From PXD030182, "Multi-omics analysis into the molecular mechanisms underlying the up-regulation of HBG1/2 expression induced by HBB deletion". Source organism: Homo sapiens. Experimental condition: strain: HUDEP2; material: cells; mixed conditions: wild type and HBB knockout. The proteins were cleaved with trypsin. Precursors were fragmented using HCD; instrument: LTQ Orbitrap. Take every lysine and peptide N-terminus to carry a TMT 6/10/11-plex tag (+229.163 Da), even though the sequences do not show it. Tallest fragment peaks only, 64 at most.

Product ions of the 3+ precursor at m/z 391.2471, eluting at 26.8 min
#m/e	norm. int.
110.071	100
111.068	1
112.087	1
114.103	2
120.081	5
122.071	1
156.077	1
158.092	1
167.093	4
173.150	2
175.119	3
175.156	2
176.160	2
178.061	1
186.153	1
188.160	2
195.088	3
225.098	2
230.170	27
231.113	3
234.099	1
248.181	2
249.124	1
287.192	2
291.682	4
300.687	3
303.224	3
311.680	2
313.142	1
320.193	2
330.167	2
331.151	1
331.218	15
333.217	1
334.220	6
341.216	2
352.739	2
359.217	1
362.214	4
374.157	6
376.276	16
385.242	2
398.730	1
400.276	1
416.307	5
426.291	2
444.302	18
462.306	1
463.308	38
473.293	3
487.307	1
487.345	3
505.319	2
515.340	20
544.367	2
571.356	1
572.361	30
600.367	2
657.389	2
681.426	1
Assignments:
* 376.276 = y1
* 463.308 = y2
* 600.367 = y3
* 300.687 = y3^2+
* 657.389 = y4
* 331.218 = b1
* 444.302 = b2
* 515.340 = b3
* 572.361 = b4
* 398.730 = b6^2+
* 291.682 = y3-H2O^2+
* 320.193 = y4-H2O^2+
* 426.291 = b2-H2O
* 303.224 = a1
* 416.307 = a2
* 487.345 = a3
* 544.367 = a4
* 385.242 = prec-H2O^3+
* 167.093 = internal GH-CO
* 195.088 = internal GH
* 225.098 = internal HS
* 110.071 = immonium H
* 230.170 = whole tag
Best candidate: TLAGHSK [firm]
Modifications: only the fixed ones; Theoretical neutral mass: 1170.7127 Da; Neutral mass: 1170.719 Da; Stretches of unproven order: none